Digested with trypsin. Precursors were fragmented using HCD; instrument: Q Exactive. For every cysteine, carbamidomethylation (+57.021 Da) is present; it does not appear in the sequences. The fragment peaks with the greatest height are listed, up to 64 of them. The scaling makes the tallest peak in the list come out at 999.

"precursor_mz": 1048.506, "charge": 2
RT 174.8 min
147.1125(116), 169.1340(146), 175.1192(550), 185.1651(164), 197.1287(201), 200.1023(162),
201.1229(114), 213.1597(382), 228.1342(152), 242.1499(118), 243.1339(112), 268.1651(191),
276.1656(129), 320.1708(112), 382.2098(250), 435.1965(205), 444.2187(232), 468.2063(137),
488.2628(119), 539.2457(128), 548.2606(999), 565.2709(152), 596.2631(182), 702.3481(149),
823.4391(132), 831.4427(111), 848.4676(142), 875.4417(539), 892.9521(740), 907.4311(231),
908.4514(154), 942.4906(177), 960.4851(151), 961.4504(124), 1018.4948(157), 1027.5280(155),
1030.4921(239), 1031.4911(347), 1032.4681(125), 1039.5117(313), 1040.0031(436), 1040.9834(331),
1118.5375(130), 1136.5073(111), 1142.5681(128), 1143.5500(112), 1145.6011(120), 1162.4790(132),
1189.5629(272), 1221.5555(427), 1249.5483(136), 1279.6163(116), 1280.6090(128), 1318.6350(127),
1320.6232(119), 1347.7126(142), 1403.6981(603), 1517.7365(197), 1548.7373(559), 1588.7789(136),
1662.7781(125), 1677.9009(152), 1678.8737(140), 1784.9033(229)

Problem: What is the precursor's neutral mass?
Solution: Computed: 2094.997 Da. Method: (m/z − 1.00728) × 2.

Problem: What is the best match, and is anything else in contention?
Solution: YRDMLVEAGADVLDNQMR, 90%

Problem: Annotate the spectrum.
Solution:
* 175.1192 = y1
* 200.1023 = int. AGA
* 320.1708 = b2
* 435.1965 = b3
* 548.2606 = y4
* 875.4417 = y7
* 907.4311 = b7
* 961.4504 = b17++
* 1118.5375 = y10
* 1189.5629 = y11
* 1221.5555 = b11
* 1320.6232 = b12
* 1548.7373 = b14
* 1662.7781 = b15
Another precursor seems to contribute: IVVPVANPSNEQGLITMASR (2+), giving b2 213.1597, y8 848.4676, y13 1403.6981, y14 1517.7365, y15 1588.7789, y17 1784.9033